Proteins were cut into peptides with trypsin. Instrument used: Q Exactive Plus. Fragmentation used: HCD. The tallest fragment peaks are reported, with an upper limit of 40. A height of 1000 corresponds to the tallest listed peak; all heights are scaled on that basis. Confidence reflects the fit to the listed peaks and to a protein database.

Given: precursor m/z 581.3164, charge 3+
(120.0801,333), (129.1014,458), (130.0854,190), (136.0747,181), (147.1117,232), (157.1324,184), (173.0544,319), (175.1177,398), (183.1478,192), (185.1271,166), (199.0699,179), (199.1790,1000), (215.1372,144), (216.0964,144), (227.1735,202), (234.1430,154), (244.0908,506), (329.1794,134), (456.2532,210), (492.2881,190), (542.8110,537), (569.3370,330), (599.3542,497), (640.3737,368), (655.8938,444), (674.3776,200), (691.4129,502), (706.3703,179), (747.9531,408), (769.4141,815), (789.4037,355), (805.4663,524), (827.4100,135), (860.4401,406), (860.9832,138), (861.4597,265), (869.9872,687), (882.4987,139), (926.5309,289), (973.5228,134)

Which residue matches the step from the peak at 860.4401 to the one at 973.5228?
Peak-to-peak difference 113.0827; matches leucine or isoleucine (L/I), residue mass 113.0841.

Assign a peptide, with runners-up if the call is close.
RADILAQ[Deamidated]LADELERK
How sure: 99%

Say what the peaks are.
129.1014 is y1-H2O | 130.0854 is y1-NH3 | 147.1117 is y1 | 329.1794 is y5-NH3++ | 456.2532 is b4 | 569.3370 is b5 | 640.3737 is b6 | 674.3776 is y5 | 769.4141 is b7 | 789.4037 is y6 | 860.4401 is y7 | 882.4987 is b8 | 973.5228 is y8

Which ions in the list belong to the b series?
b4, b5, b6, b7 and b8.

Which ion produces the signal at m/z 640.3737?
That peak, m/z 640.3737, is b6: the first 6 residues (RADILA), charge 1+.

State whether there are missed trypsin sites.
The number of missed sites is 2: after R1 and R14.

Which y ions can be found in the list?
y1, y5, y6, y7 and y8.